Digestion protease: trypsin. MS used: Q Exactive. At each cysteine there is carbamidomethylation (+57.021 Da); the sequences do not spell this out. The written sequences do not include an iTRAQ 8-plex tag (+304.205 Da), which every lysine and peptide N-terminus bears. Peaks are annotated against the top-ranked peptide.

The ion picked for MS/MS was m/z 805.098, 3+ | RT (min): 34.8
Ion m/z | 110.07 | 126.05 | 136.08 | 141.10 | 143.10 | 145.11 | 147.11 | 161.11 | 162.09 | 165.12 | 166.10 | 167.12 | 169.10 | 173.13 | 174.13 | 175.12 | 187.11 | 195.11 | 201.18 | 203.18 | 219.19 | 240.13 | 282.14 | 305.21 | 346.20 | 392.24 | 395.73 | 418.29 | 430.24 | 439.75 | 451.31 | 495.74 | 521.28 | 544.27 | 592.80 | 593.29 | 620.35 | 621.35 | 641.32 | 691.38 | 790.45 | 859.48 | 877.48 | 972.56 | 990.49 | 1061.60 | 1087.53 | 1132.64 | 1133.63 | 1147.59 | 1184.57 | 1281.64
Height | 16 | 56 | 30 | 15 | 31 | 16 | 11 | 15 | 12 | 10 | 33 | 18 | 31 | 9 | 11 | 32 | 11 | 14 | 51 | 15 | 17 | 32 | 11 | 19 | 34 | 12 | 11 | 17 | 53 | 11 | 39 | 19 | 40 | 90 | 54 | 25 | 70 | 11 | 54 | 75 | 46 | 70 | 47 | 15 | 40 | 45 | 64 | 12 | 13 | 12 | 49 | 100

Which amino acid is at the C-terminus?
R = arginine.

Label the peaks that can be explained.
175.12 (y1 +R); 990.49 (y9); 495.74 (y9++); 1087.53 (y10 +P); 544.27 (y10++); 1184.57 (y11 +P); 592.80 (y11++); 1281.64 (y12 +P); 641.32 (y12++); 392.24 (b1 +S); 521.28 (b2 +E); 620.35 (b3 +V); 691.38 (b4 +A); 790.45 (b5 +V); 877.48 (b6 +S); 1061.60 (b8 +LA); 1132.64 (b9 +A); 859.48 (b6-H2O); 972.56 (b7-H2O); 141.10 (AP-CO internal); 167.12 (PP-CO internal); 169.10 (AP internal); 187.11 (VS internal); 195.11 (PP internal); 240.13 (AAP internal); 282.14 (PPS internal); 305.21 (whole tag); 1133.63 (b9 13C)

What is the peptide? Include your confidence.
SEVAVSLAAPPPPSQSLESSR (confidence 0.99)

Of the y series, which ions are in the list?
y1, y9, y10, y11 and y12.

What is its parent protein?
RNA-specific adenosine deaminase (adar, L7RXQ4), residues 608 to 628 (not unique: other genes encoding it, 2).

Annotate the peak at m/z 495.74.
Ion: y9++. m/z: 495.74. Corresponds to the last 9 residues (PSQSLESSR), charge 2+.

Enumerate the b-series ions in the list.
b1, b2, b3, b4, b5, b6, b8 and b9.